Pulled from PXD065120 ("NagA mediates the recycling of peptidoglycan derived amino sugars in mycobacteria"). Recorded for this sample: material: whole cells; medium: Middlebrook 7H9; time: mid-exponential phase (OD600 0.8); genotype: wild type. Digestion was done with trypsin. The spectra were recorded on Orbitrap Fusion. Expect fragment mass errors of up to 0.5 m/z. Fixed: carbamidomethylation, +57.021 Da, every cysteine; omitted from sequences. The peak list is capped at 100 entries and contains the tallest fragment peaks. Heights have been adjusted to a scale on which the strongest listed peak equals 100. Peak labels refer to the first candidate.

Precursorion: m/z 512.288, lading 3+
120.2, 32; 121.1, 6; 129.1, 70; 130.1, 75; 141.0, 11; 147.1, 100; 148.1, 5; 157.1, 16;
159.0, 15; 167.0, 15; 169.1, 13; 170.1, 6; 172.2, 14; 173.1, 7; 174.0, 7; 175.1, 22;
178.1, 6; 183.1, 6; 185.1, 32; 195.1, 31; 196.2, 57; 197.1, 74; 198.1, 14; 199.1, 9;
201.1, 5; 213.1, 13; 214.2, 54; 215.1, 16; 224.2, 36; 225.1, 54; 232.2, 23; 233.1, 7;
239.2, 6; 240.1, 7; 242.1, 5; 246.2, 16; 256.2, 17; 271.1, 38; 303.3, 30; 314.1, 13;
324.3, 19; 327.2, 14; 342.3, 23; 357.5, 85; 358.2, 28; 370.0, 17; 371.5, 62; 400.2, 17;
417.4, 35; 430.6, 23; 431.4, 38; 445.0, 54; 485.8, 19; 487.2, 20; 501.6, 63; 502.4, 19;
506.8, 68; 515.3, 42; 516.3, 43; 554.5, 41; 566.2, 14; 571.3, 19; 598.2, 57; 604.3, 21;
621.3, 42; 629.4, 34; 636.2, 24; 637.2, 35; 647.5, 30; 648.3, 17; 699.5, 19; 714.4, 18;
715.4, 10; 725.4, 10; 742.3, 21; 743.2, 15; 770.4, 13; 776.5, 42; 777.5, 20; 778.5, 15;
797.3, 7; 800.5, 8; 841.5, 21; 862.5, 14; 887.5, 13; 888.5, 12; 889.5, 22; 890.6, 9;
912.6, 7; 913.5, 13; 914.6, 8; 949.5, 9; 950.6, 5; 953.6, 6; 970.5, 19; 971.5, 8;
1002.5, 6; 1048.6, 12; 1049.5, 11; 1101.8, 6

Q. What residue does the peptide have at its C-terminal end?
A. K, that is, lysine.

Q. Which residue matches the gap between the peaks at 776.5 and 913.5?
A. Observed difference: 137.0. Matching residue: histidine (H). Residue mass: 137.1.

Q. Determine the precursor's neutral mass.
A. Neutral mass: 1533.842 Da; formula: (m/z − 1.00728) × 3.

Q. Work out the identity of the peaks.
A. y1 = 147.1, y2 = 246.2, y3 = 303.3, y4 = 417.4, y5 = 516.3, y6 = 629.4, y7 = 776.5, y8 = 913.5, y9 = 970.5, y9++ = 485.8, y10++ = 554.5, y11++ = 598.2, y12++ = 647.5, b2 = 242.1, y1-H2O = 129.1, y9-NH3 = 953.6, b2-H2O = 224.2, b6-H2O = 604.3, b9-NH3 = 1002.5, a2 = 214.2, b3-NH3 or y9+++ = 324.3, y4-NH3 or a4 = 400.2, immonium F = 120.2, y7 13C = 777.5, y8 13C = 914.6, y9 13C = 971.5

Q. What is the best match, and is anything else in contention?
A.
1) QLVSHGHFLVNGVK [99%]